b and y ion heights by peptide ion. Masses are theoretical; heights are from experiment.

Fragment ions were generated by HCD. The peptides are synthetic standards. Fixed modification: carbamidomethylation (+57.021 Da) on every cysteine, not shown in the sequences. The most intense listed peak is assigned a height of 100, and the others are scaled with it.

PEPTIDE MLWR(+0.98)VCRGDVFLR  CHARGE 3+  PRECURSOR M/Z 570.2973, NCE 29
175.119 [2.0%] y1+
218.139 [1.0%] y3++
245.132 [10.0%] b2+
431.211 [2.0%] b3+
431.748 [2.0%] y7++
435.271 [1.0%] y3+
511.764 [11.0%] y8++
534.340 [6.0%] y4+
561.298 [30.0%] y9++
639.840 [27.0%] y10++
706.388 [2.0%] y6+
732.880 [100.0%] y11++
789.422 [29.0%] y12++

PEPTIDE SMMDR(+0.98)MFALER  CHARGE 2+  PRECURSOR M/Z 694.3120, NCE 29
175.119 [17.0%] y1+
219.080 [65.0%] b2+
304.162 [25.0%] y2+
350.120 [8.0%] b3+
417.246 [24.0%] y3+
462.242 [3.0%] y7++
465.147 [10.0%] b4+
488.283 [53.0%] y4+
585.276 [9.0%] y9++
635.351 [81.0%] y5+
766.392 [100.0%] y6+
923.477 [17.0%] y7+
1038.504 [35.0%] y8+
1169.544 [26.0%] y9+

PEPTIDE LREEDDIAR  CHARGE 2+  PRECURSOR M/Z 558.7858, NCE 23
175.119 [23.0%] y1+
246.156 [3.0%] y2+
270.192 [4.0%] b2+
359.240 [100.0%] y3+
474.267 [58.0%] y4+
502.244 [4.0%] y8++
528.278 [3.0%] b4+
589.294 [11.0%] y5+
643.305 [64.0%] b5+
758.332 [83.0%] b6+
847.379 [16.0%] y7+
871.416 [12.0%] b7+
942.453 [23.0%] b8+

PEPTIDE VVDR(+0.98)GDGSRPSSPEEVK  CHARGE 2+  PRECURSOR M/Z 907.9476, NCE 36
147.113 [100.0%] y1+
199.144 [63.0%] b2+
246.181 [96.0%] y2+
314.171 [37.0%] b3+
375.224 [14.0%] y3+
586.799 [64.0%] y11++
601.319 [46.0%] y5+
672.823 [54.0%] y13++
751.366 [34.0%] y14++
787.358 [41.0%] b8+
808.879 [15.0%] y15++
872.436 [37.0%] y8+
1172.591 [85.0%] y11+
1214.576 [14.0%] b12+
1287.618 [16.0%] y12+
1344.639 [99.0%] y13+

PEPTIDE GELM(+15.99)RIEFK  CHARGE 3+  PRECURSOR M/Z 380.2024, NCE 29
147.113 [59.0%] y1+
187.071 [54.0%] b2+
294.181 [95.0%] y2+
300.155 [2.0%] b3+
346.708 [24.0%] y5++
420.226 [40.0%] y6++
423.224 [8.0%] y3+
476.768 [100.0%] y7++
536.308 [8.0%] y4+
541.289 [2.0%] y8++
692.409 [8.0%] y5+
839.444 [6.0%] y6+